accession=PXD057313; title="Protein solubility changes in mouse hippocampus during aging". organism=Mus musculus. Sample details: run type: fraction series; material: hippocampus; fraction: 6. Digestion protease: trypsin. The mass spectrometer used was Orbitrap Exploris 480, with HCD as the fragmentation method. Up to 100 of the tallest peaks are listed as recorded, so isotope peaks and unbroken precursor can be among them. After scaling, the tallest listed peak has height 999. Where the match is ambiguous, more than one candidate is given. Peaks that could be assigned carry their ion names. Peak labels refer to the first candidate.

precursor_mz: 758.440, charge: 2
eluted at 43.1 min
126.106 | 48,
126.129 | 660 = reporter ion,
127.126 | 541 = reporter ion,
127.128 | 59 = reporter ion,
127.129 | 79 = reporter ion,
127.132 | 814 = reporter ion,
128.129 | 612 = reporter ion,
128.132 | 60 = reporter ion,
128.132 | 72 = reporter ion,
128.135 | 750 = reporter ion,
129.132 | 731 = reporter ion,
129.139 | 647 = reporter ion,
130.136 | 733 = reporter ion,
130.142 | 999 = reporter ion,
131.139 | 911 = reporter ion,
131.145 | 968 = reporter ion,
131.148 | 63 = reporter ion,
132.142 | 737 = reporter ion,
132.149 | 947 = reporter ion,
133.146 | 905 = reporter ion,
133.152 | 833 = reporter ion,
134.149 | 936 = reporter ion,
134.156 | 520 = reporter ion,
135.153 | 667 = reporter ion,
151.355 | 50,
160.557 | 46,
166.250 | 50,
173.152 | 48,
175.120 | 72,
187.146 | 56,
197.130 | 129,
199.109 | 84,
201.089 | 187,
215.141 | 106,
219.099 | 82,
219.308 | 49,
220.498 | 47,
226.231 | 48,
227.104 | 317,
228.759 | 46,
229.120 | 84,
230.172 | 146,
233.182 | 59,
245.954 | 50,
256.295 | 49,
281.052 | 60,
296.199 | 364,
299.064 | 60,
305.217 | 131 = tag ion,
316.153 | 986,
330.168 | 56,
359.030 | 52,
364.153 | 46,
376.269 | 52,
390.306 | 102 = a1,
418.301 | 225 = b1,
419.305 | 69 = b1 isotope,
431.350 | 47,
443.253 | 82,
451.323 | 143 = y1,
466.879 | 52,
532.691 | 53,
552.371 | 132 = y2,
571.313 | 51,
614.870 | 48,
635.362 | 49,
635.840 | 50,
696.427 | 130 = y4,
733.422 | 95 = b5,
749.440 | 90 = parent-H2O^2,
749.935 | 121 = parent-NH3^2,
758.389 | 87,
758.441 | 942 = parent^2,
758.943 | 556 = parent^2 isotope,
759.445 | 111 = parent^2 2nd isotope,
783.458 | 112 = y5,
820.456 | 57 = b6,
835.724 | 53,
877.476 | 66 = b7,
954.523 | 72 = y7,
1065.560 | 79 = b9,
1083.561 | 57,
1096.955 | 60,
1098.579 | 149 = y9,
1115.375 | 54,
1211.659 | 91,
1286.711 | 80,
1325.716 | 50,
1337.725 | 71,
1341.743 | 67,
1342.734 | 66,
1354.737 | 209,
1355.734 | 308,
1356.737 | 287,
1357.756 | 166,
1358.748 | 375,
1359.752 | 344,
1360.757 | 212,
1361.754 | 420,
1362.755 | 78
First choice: (tmtpro)-LGSGNSGSTK(tmtpro)
Match confidence: almost certain, 99%
PTMs: a TMTpro tag on the N-terminus and a TMTpro tag on K10
Formula: C51[13C]14H112N14[15N]4O22
Bond coverage: 7 of 9
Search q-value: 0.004
From protein: Microtubule-associated tumor suppressor candidate 2 homolog (Mtus2, Q3UHD3)
Organism: Mus musculus
Neutral mass: 1514.865 Da